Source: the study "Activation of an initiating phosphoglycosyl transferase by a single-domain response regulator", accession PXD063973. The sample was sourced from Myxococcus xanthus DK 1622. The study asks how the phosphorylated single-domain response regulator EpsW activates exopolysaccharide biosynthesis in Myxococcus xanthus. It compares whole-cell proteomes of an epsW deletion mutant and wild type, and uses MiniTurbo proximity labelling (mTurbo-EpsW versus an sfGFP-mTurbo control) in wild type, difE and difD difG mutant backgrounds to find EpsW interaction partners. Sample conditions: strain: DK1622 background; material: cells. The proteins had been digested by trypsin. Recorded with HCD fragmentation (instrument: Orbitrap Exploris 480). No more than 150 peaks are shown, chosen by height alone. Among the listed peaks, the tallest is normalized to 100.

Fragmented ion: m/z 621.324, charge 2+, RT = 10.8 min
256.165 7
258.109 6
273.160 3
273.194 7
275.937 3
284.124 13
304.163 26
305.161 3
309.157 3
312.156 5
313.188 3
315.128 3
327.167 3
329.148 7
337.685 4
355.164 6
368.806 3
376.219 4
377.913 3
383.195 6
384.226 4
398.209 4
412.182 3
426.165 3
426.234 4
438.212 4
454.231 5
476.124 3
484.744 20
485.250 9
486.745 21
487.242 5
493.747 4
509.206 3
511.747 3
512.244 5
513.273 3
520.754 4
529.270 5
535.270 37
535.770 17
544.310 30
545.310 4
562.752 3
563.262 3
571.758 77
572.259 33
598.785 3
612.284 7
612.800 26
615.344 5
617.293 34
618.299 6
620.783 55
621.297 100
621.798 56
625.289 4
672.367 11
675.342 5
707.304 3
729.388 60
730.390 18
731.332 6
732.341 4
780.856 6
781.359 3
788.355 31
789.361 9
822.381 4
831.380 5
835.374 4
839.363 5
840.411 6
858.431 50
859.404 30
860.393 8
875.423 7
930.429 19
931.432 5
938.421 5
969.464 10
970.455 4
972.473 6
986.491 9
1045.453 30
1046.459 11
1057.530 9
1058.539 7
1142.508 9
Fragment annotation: 376.219 (y4) | 544.310 (y6 +PA) | 615.344 (y7 +A) | 672.367 (y8 +G) | 729.388 (y9 +G) | 858.431 (y10 +E) | 986.491 (y11 +Q) | 493.747 (y11++) | 1057.530 (y12 +A) | 529.270 (y12++) | 256.165 (b3 +ALA) | 384.226 (b4 +Q) | 513.273 (b5 +E) | 840.411 (y10-H2O) | 969.464 (y11-NH3) | 484.744 (y11-H2O++) | 520.754 (y12-NH3++) | 313.188 (int(LAQ)) | 315.128 (int(QEG)) | 327.167 (int(APAS)) | 329.148 (int(AQE)) | 485.250 (y11-H2O++ iso1) | 545.310 (y6 iso1) | 730.390 (y9 iso1) | 1058.539 (y12 iso1)
Candidates, best first:
* ALAQEGGAPASAAK | fairly high, 90%
Modifications: none; Chemical formula: C52H88N16O19; Monoisotopic mass: 1240.6412 Da; Matched intensity: 26%; Cleavages seen: 8 of 13; Source protein: thioredoxin-dependent peroxiredoxin (MXAN_6536, Q1CY65); Position in protein: 154-167; Species: Myxococcus xanthus; Neutral mass: 1240.633 Da; Residues whose order the peaks leave open: A1-L2, P9-A10, S11-K14
Probable second peptide in the scan: VPDAAGNPTDER/2 at m/z 621.29, with 304.163 (y2) | 312.156 (b3) | 383.195 (b4) | 454.231 (b5) | 617.293 (y5) | 731.332 (y6) | 788.355 (y7) | 930.429 (y9) | 938.421 (b10) | 1045.453 (y10) | 1142.508 (y11)